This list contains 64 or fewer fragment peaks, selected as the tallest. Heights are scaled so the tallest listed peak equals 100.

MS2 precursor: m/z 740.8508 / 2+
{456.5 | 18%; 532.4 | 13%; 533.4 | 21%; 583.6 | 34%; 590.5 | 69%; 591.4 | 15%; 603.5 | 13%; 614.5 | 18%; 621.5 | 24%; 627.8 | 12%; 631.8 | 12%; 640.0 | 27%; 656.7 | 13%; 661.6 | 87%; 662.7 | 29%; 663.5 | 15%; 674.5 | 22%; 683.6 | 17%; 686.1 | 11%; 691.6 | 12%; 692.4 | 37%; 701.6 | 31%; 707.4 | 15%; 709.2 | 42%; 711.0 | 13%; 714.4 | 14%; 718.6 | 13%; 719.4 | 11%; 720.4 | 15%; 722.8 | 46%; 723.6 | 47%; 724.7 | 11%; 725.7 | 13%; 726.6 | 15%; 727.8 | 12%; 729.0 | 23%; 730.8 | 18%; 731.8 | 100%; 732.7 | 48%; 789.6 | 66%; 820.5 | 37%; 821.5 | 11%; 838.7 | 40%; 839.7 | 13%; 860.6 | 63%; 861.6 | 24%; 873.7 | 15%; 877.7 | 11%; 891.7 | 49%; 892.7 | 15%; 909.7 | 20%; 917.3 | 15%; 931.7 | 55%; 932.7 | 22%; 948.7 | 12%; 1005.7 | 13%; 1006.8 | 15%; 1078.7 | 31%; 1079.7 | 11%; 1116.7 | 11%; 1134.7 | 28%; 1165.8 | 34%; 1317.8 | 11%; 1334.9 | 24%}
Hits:
  DSLSM(ox)AAQAGGETVK (confidence 99%)
Mods: oxidation on M5
Formula: C59H101N17O25S
Theoretical neutral mass: 1479.6875 Da
Mass error: -0.3 ppm
Share of listed intensity explained: 62%
Neutral mass: 1479.687 Da
Residues whose order the peaks leave open: T13-V14
Assignments:
532.4 → b5-H2O
533.4 → y5
583.6 → y12 2+
590.5 → y6
591.4 → y6 isotope
603.5 → b6-H2O
621.5 → b6
640.0 → y13 2+
661.6 → y7
662.7 → y7 isotope
674.5 → b7-H2O
683.6 → y14 2+
692.4 → b7
731.8 → parent-H2O 2+
789.6 → y8
820.5 → b8
821.5 → b8 isotope
860.6 → y9
861.6 → y9 isotope
891.7 → b9
892.7 → b9 isotope
931.7 → y10
932.7 → y10 isotope
948.7 → b10
1005.7 → b11
1078.7 → y11
1079.7 → y11 isotope
1116.7 → b12-H2O
1134.7 → b12
1165.8 → y12
1317.8 → b14-NH3
1334.9 → b14

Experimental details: Species sampled: Selaginella moellendorffii. Sample details: run type: fraction series; material: green tissue; extract: native protein extract, size exclusion chromatography; fraction: SEC fraction 20. Proteolysis: trypsin. Spectra were acquired on Orbitrap Fusion Lumos. Fragment m/z values are accurate only to about 0.5.